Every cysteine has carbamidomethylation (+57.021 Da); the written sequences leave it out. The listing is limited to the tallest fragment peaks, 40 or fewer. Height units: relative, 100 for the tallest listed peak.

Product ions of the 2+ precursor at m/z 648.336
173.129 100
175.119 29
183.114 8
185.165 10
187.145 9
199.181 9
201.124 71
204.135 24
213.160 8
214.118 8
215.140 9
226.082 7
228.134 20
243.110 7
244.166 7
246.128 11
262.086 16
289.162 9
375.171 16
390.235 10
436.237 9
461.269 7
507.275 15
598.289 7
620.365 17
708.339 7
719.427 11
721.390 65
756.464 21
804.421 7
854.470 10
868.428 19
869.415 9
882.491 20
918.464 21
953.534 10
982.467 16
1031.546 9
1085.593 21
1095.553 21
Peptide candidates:
1. TVLNM[+15.9949]PYASVGK [very high]
Chemical formula: C57H94N14O18S
Monoisotopic mass: 1294.6591 Da
Explained intensity: 62%
Backbone bonds with an ion: 7 of 11
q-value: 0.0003
Protein: Uncharacterized protein (THAPSDRAFT_25861, B8CGE1)
Neutral mass: 1294.657 Da
Stretches of unproven order: T1-V2, P6-Y7, S9-V10, G11-K12
Matched peaks: 173.129 a2; 183.114 b2-H2O; 185.165 VL-CO internal; 201.124 b2; 204.135 y2; 213.160 VL internal; 228.134 LN internal; 262.086 NM[+15.9949] internal; 375.171 LNM[+15.9949] internal; 390.235 y4; 461.269 y5; 721.390 y7; 804.421 y8-CH4SO; 868.428 y8; 918.464 y9-CH4SO; 982.467 y9; 1095.553 y10
Probable co-eluting peptide: VNQAYVIATSTK, charge 2, m/z 647.85; its peaks: 214.118 b2; 507.275 y5; 620.365 y6; 719.427 y7; 882.491 y8; 953.534 y9

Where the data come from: Log-phase biomass pooled from duplicate cultures; SDS/HEPES lysis, DTT/iodoacetamide, magnetic bead (SP3-like) cleanup, overnight trypsin digestion; reverse-phase LC-MS/MS on a Q Exactive, technical triplicate injections, spectral counting. Sample conditions: organism: Thalassiosira pseudonana; strain: CCMP1335; material: whole cells; treatment: cobalt added (no zinc); time: log phase; medium: EDTA-buffered trace metal seawater medium. Digested with trypsin. Analysis was carried out on Q Exactive.